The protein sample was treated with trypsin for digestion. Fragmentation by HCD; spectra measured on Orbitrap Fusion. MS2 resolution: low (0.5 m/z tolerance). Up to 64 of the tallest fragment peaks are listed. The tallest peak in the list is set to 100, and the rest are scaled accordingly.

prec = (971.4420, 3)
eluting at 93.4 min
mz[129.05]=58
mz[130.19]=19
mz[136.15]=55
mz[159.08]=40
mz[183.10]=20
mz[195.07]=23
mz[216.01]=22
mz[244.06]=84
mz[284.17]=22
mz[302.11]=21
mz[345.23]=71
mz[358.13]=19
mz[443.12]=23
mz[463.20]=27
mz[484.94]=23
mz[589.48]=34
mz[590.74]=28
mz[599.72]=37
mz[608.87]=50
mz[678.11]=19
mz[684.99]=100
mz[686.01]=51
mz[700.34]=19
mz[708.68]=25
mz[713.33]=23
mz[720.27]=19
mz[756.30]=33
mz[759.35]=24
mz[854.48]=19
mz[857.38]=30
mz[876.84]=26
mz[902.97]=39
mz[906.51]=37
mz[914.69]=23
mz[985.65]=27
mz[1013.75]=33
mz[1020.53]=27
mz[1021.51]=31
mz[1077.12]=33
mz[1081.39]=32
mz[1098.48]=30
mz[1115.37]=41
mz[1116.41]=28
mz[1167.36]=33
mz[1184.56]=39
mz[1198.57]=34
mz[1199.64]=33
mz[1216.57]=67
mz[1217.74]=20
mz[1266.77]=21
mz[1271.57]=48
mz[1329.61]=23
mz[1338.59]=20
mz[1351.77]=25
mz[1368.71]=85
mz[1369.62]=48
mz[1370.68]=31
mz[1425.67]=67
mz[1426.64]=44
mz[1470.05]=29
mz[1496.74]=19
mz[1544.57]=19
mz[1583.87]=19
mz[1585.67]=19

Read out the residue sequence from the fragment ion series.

Neutral mass 2911.304 Da (precursor m/z 971.4420, 3+).

Reading the y ions from the C-terminus, with water plus a proton (19.018) as the start:
y2 244.06: +225.04 = a gap that may be K/Q + P (this step gives no order)
y3 345.23: +101.17 = T
y5 589.48: +244.25 = a gap that may be D + E, or F + P, or L/I + M, or M(+15.99) + P (this step gives no order)
y6 720.27: +130.79 = M
y7 906.51: +186.24 = W
y8 1021.51: +115.00 = D
y9 1184.56: +163.05 = Y
y10 1271.57: +87.01 = S
y11 1368.71: +97.14 = P
y12 1425.67: +56.96 = G
y13 1496.74: +71.07 = A
y14 1583.87: +87.13 = S
Gap from the last y ion to MH+: 1328.44 = a stretch that the mass alone does not identify

b ions, from the N-terminus, starting at a proton (1.007):
b 756.30: +755.29 = a stretch that the mass alone does not identify
b 857.38: +101.08 = T
b 1115.37: +257.99 = perhaps E + E
b 1216.57: +101.20 = T
b 1329.61: +113.04 = L/I
b 1544.57: +214.96 = a gap that may be K/Q + S, or N + T (this step gives no order)

These steps get as far as (755.29 Da)T(257.99 Da)TLSAGPSYDWM(244.25 Da)T(225.04 Da), leaving the gaps open. Any L could be I.

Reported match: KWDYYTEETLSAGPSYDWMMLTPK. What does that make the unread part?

KWDYY accounts for the 755.29 gap (calc. 755.328).
EE accounts for the 257.99 gap (calc. 258.085).
ML accounts for the 244.25 gap (calc. 244.125).
PK accounts for the 225.04 gap (calc. 225.148).
Total: 2911.308 Da calculated, 2911.304 Da from the precursor.

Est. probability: 0.99
Matched peaks:
129.05 y1-18
136.15 immonium Y
159.08 immonium W
216.01 b3^2
244.06 y2
345.23 y3
589.48 y5
608.87 b9^2
684.99 y11^2
713.33 y12^2
720.27 y6
756.30 b5
857.38 b6
906.51 y7
1021.51 y8
1098.48 b8-17
1115.37 b8
1116.41 b8 iso1
1184.56 y9
1216.57 b9
1217.74 b9 iso1
1271.57 y10
1329.61 b10
1368.71 y11
1369.62 y11 iso1
1425.67 y12
1426.64 y12 iso1
1496.74 y13
1544.57 b13
1583.87 y14